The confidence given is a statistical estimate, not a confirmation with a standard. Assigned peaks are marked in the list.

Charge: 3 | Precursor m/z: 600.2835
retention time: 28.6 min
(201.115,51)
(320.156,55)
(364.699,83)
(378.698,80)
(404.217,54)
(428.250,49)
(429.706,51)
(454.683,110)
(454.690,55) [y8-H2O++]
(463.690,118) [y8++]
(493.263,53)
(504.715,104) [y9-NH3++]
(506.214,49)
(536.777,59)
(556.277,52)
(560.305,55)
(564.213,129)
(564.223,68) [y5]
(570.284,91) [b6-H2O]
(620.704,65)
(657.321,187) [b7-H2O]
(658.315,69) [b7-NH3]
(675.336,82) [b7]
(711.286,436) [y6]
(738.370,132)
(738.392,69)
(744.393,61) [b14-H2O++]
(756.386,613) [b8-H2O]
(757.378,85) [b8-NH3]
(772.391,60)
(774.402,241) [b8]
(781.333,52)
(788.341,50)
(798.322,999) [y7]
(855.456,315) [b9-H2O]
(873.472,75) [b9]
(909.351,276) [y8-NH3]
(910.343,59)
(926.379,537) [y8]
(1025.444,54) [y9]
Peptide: VTQGTTSVVQSFNRGDC
Estimated confidence: fairly high
Calculated monoisotopic mass: 1797.8316 Da | Matched intensity: 76% | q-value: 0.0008

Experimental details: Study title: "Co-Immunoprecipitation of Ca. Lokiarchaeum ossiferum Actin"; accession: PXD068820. The sample was prepared from Candidatus Lokiarchaeum ossiferum. Sample conditions: material: formaldehyde-crosslinked cell lysate; treatment: anti-Lokiactin antibody pull-down; extract: immunoprecipitation, on-bead digest. Proteins were subjected to digestion with trypsin. Measured on timsTOF HT.